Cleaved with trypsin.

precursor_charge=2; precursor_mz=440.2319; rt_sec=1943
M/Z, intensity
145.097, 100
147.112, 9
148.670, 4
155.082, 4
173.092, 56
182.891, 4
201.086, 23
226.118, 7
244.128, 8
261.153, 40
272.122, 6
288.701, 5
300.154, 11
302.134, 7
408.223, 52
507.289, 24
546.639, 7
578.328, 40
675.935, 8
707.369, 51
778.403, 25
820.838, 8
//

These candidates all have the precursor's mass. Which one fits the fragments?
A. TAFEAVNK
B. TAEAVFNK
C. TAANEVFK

TAEAVFNK, labeled B.

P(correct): 0.99
Annotated peaks: 145.097 a2 | 147.112 y1 | 155.082 b2-H2O | 173.092 b2 | 201.086 internal AE | 244.128 y2-NH3 | 261.153 y2 | 272.122 internal AEA | 300.154 internal EAV | 302.134 b3 | 408.223 y3 | 507.289 y4 | 578.328 y5 | 707.369 y6 | 778.403 y7